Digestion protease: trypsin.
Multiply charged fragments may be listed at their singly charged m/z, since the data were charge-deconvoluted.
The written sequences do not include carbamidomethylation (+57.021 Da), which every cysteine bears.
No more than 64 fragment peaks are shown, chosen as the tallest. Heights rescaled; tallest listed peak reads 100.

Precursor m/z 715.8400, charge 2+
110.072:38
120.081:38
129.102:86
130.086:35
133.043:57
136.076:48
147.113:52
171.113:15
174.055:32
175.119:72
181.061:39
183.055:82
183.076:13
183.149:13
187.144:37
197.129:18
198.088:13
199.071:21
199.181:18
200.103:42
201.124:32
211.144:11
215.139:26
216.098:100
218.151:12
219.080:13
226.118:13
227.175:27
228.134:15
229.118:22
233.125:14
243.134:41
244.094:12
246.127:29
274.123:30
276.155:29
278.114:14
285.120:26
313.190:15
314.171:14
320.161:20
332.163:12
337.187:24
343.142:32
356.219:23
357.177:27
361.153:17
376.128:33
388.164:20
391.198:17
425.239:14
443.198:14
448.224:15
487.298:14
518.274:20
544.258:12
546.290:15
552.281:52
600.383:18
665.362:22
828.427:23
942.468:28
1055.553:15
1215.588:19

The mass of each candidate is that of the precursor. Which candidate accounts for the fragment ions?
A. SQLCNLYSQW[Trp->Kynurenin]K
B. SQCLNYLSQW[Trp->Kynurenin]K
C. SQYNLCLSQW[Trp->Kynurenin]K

B (SQCLNYLSQW[Trp->Kynurenin]K). Matched ions (b and y): 7 for A, 10 for B and 6 for C.

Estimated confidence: probable
Identified fragments: 147.113 [y1] | 337.187 [y2] | 552.281 [y4] | 665.362 [y5] | 828.427 [y6] | 942.468 [y7] | 1055.553 [y8] | 1215.588 [y9] | 216.098 [b2] | 376.128 [b3] | 129.102 [y1-18] | 130.086 [y1-17] | 320.161 [y2-17] | 448.224 [y3-17] | 198.088 [b2-18] | 199.071 [b2-17] | 388.164 [CLN internal] | 391.198 [LNY internal] | 133.043 [imm(C(cam))] | 136.076 [imm(Y)]